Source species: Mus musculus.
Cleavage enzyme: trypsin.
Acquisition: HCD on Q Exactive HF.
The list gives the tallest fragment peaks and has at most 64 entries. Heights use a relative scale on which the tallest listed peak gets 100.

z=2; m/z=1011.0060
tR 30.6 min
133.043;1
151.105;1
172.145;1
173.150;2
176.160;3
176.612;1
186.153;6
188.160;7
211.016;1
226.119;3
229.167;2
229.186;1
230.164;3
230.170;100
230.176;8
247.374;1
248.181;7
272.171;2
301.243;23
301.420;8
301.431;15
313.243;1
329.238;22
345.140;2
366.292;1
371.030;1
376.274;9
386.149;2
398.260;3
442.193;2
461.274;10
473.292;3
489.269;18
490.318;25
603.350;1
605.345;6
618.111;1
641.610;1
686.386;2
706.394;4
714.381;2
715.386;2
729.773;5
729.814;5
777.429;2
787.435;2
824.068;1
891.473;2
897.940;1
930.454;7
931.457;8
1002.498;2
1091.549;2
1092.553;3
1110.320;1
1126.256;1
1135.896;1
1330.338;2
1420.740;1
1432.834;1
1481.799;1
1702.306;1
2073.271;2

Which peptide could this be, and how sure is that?
[TMT6plex]-VC[Carbamidomethyl]PQTDAENATDNK[TMT6plex] - 99%

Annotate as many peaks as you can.
y1 = 376.274 | y2 = 490.318 | y3 = 605.345 | y4 = 706.394 | y5 = 777.429 | y6 = 891.473 | y8 = 1091.549 | b1 = 329.238 | b2 = 489.269 | b4 = 714.381 | b6 = 930.454 | y2-NH3 = 473.292 | a1 = 301.243 | a2 = 461.274 | a4 = 686.386 | parent-NH3 2+ = 1002.498 | QTD internal = 345.140 | C[Carbamidomethyl]PQ internal = 386.149 | PQTD internal = 442.193 | immonium C(cam) = 133.043 | intact tag = 230.170

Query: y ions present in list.
y1, y2, y3, y4, y5, y6 and y8.